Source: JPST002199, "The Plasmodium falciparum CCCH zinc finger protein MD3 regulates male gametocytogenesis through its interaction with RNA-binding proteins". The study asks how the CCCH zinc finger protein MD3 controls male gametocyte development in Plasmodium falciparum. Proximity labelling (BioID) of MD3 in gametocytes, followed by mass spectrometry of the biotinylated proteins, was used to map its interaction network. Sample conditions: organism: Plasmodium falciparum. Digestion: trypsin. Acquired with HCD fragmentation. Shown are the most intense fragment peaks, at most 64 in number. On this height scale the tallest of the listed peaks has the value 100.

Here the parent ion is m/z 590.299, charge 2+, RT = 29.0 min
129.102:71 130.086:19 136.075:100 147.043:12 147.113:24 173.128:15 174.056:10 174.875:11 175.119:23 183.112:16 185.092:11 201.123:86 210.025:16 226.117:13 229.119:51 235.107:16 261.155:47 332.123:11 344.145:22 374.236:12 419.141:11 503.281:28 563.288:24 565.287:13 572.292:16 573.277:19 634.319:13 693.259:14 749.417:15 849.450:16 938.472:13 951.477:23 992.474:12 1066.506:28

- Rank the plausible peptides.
  IDDSFVEINK, probability 99%

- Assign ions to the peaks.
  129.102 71 y1-H2O+
130.086 19 y1-NH3+
136.075 100 ?
147.043 12 ?
147.113 24 y1+
173.128 15 ?
174.056 10 ?
174.875 11 ?
175.119 23 ?
183.112 16 ?
185.092 11 ?
201.123 86 a2+
210.025 16 ?
226.117 13 ?
229.119 51 b2+
235.107 16 int. SF
261.155 47 y2+
332.123 11 ?
344.145 22 b3+
374.236 12 y3+
419.141 11 ?
503.281 28 y4+
563.288 24 ?
565.287 13 ?
572.292 16 ?
573.277 19 ?
634.319 13 ?
693.259 14 ?
749.417 15 y6+
849.450 16 ?
938.472 13 ?
951.477 23 y8+
992.474 12 ?
1066.506 28 y9+